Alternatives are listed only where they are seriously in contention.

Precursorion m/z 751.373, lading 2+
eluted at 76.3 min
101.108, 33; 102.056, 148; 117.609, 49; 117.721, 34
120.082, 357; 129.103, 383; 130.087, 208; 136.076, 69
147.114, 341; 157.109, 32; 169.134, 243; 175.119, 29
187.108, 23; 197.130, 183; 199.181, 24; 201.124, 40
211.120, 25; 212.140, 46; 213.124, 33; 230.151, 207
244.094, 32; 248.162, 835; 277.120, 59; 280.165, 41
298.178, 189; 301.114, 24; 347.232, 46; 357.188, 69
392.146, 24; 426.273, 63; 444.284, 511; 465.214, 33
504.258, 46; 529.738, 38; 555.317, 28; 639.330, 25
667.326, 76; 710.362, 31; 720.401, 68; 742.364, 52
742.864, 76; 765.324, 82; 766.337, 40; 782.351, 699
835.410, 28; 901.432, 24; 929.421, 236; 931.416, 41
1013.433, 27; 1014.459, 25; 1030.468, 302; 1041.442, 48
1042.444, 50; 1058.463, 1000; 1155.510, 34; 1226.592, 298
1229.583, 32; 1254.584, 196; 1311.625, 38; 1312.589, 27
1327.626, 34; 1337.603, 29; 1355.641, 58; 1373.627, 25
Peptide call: RAEFYDFEPVTK (99%)
Modifications: none; Chemical formula: C70H100N16O21; Matched intensity: 92%; Cleavages seen: 9 of 11; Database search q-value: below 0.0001; Protein match: Uncharacterized protein (NUO3, A0A1D8PPB2); Protein's organism: Candida albicans; Neutral mass: 1500.731 Da; Order taken from the database: R1-E3
Annotated peaks: 101.108 is imm(K) | 102.056 is imm(E) | 120.082 is imm(F) | 129.103 is y1-H2O | 130.087 is y1-NH3 | 136.076 is imm(Y) | 147.114 is y1 | 169.134 is PV-CO internal | 197.130 is PV internal | 201.124 is VT internal | 211.120 is b2-NH3 | 230.151 is y2-H2O | 248.162 is y2 | 277.120 is EF internal | 280.165 is PVT-H2O internal | 298.178 is PVT internal | 347.232 is y3 | 357.188 is b3 | 392.146 is DFE internal | 426.273 is y4-H2O | 444.284 is y4 | 465.214 is b7^2 | 504.258 is b4 | 529.738 is b8^2 | 555.317 is y5-H2O | 639.330 is a5 | 667.326 is b5 | 720.401 is y6 | 742.364 is precursor-H2O^2 | 742.864 is precursor-NH3^2 | 765.324 is b6-NH3 | 782.351 is b6 | 901.432 is a7 | 929.421 is b7 | 1030.468 is a8 | 1041.442 is b8-NH3 | 1042.444 is b8-NH3 M+1 | 1058.463 is b8 | 1155.510 is b9 | 1226.592 is a10 | 1254.584 is b10 | 1327.626 is y11-H2O | 1355.641 is b11

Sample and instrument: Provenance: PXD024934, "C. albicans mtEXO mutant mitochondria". Origin (species): Candida albicans. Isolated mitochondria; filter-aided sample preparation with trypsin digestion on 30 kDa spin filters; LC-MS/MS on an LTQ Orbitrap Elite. Sample details: material: isolated mitochondria; extract: FASP trypsin digest. Proteolysis: trypsin. The peptide ions were fragmented by HCD; the mass spectrometer was LTQ Orbitrap Elite.